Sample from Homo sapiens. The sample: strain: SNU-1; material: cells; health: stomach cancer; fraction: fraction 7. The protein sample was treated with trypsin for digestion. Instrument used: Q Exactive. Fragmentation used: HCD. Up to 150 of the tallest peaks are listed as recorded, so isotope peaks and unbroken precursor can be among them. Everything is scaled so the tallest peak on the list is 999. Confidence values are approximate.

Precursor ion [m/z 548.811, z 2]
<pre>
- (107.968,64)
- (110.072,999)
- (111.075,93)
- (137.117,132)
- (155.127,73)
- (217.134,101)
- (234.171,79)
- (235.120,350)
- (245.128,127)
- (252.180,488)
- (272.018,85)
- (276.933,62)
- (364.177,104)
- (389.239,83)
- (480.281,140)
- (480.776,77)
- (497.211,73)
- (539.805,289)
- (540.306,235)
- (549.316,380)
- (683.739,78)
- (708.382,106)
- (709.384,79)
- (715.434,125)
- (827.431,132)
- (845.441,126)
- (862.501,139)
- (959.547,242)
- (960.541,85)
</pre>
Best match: HPFIVNHPK(+8.01)
Est. probability: 99%
Modifications: a heavy SILAC label on K9
Molecular formula: C46[13C]6H77N13[15N]2O11
Monoisotopic mass: 1095.6069 Da
Bonds covered: 6 of 8
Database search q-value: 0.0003
Protein match: Double-stranded RNA-specific adenosine deaminase (ADAR, P55265)
Protein's organism: Homo sapiens
Precursor neutral mass: 1095.607 Da
Residues whose order the peaks leave open: I4-N6
Peak labels: immonium H = 110.07, immonium H+i = 111.08, y1-18 = 137.12, y1 = 155.13, internal PF-28 = 217.13, y2-18 = 234.17, b2 = 235.12, internal PF = 245.13, y2 = 252.18, b3-18 = 364.18, y3 = 389.24, y8^2 = 480.28, p-18^2 = 539.81, p-18^2+i = 540.31, b6 = 708.38, b6+i = 709.38, y6 = 715.43, b7-18 = 827.43, b7 = 845.44, y7 = 862.50, y8 = 959.55